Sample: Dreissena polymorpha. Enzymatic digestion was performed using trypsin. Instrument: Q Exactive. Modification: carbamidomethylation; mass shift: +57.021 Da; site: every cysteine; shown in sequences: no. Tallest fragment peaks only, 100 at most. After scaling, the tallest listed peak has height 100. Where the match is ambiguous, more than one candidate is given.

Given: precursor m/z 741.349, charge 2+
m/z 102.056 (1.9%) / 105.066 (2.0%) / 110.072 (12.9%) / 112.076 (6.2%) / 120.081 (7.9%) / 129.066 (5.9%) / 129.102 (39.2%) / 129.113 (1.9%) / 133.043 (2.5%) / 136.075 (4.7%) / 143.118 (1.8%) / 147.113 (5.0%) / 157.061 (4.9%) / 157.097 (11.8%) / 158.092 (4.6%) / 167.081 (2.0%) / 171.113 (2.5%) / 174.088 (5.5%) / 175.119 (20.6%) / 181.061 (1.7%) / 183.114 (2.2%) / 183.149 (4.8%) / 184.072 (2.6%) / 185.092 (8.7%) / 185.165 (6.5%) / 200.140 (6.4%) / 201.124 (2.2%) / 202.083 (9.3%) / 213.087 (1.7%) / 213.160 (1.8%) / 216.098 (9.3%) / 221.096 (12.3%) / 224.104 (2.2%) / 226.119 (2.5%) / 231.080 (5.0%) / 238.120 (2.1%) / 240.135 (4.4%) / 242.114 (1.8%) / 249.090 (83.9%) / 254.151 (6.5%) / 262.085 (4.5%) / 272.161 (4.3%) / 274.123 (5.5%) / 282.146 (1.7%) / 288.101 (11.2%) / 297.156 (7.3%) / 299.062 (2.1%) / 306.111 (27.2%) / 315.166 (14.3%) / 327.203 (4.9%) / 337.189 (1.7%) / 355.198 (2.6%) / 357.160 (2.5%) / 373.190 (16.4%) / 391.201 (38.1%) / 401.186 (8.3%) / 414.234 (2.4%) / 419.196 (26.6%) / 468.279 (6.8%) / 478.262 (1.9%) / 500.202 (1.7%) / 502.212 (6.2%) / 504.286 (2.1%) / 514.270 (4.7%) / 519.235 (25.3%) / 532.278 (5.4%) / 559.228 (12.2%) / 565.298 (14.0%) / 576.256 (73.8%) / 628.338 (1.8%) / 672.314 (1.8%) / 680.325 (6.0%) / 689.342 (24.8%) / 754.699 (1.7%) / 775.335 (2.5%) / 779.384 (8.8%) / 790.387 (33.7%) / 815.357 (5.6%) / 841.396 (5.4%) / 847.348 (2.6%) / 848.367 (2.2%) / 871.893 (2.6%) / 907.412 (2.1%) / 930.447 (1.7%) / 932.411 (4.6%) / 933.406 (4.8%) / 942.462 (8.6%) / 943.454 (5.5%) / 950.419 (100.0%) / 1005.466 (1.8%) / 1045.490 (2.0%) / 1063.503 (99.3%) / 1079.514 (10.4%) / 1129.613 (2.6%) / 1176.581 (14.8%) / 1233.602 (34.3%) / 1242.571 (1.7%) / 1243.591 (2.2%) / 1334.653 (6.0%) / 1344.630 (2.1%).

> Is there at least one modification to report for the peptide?
Yes, this peptide carries oxidation on M1.

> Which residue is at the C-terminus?
Arginine (R)

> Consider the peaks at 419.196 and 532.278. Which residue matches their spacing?
Measured gap 113.082 versus residue mass 113.084: a match to leucine or isoleucine (L/I).

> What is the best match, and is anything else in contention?
1. M[Oxidation]TGIICTIGPSCR (0.99)

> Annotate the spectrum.
129.11 [Imm-R] | 133.04 [Imm-C(cam)] | 143.12 [internal GI-CO] | 158.09 [y1-NH3] | 171.11 [internal GI] | 175.12 [y1] | 185.09 [b2-CH4SO] | 221.10 [a2] | 231.08 [b2-H2O] | 242.11 [b3-CH4SO] | 249.09 [b2] | 254.15 [internal TGI-H2O] | 262.09 [internal CT] | 272.16 [internal TGI] | 274.12 [internal IC] | 288.10 [b3-H2O] | 306.11 [b3] | 355.20 [b4-CH4SO] | 391.20 [a4] | 401.19 [b4-H2O] | 419.20 [b4] | 468.28 [b5-CH4SO] | 502.21 [y4-NH3] | 504.29 [a5] | 514.27 [b5-H2O] | 519.24 [y4] | 532.28 [b5] | 559.23 [y5-NH3] | 576.26 [y5] | 672.31 [y6-NH3] | 689.34 [y6] | 790.39 [y7] | 932.41 [y8-H2O] | 933.41 [y8-H2O isotope] | 950.42 [y8] | 1045.49 [y9-H2O] | 1063.50 [y9] | 1176.58 [y10] | 1233.60 [y11] | 1334.65 [y12]

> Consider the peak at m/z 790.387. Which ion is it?
The identity of the m/z 790.387 peak is y7: the last 7 residues (TIGPSCR), charge 1+.

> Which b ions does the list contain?
b2, b3, b4 and b5.

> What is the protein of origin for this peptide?
Pyruvate kinase (DPMN_181123, A0A9D4I507), residues 100 to 112.